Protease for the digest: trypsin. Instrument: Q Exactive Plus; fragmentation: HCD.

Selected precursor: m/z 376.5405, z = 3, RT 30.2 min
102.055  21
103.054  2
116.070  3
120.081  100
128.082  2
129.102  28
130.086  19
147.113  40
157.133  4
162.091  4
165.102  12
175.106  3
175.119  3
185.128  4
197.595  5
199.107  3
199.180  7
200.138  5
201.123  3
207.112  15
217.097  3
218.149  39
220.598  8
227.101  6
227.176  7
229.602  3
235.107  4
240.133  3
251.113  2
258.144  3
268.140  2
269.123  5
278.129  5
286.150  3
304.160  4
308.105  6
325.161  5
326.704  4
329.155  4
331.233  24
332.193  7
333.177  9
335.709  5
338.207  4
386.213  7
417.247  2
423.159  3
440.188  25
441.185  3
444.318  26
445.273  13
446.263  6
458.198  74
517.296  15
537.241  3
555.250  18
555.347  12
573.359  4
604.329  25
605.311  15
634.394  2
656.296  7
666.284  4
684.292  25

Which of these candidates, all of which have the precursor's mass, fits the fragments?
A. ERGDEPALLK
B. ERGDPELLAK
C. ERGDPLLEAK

It is B, ERGDPELLAK. Series b and y, matched ions: 7 for A, 12 for B and 9 for C.

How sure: confident, 99%
Annotated peaks: 458.198 -> b4+, 147.113 -> y1+, 218.149 -> y2+, 129.102 -> y1-H2O+, 444.318 -> y4+, 684.292 -> b6+, 440.188 -> b4-H2O+, 331.233 -> y3+, 102.055 -> a1+, 130.086 -> y1-NH3+, 555.250 -> b5+, 555.347 -> y5-H2O+, 220.598 -> b4-H2O++, 227.176 -> int LL, 199.180 -> int LL-CO, 656.296 -> a6+, 227.101 -> int PE, 335.709 -> y6++, 200.138 -> y2-H2O+, 278.129 -> b5++, 325.161 -> b3-H2O+, 269.123 -> b2-NH3+, 666.284 -> b6-H2O+, 157.133 -> int LA-CO, 326.704 -> y6-H2O++, 573.359 -> y5+, 185.128 -> int LA, 329.155 -> int RGD, 537.241 -> b5-H2O+, 229.602 -> b4++, 199.107 -> int PE-CO, 201.123 -> y2-NH3+, 286.150 -> b2+, 268.140 -> b2-H2O+